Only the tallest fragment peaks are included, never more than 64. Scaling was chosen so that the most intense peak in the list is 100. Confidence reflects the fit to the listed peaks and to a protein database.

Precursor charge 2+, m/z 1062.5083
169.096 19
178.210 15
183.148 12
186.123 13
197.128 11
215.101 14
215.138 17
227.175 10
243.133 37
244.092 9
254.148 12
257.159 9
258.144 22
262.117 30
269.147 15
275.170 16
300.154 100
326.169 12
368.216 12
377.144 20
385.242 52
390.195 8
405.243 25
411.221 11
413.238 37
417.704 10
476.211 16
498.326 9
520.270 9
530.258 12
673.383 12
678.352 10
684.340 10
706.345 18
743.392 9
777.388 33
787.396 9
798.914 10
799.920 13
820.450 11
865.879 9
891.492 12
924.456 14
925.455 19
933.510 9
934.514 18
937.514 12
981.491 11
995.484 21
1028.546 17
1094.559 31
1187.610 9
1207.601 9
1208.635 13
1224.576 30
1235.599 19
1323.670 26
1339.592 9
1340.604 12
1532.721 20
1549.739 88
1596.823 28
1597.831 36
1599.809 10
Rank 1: VDFNVPLDENFNVTDTTR[Dimethyl]
Reliability: 40%
Precursor neutral mass: 2123.002 Da
Assignments:
186.123,y1-NH3
215.101,b2
405.243,y3
476.211,b4
520.270,y4
981.491,y8
1224.576,y10
1339.592,y11
1340.604,y11 M+1
1532.721,y13-NH3
1549.739,y13

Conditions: Source species: Flavobacterium johnsoniae UW101. Recorded for this sample: strain: UW101; material: soluble fraction; extract: SDS-PAGE gel bands, trypsin digest. Digestion: trypsin. Measured on Orbitrap Fusion Lumos.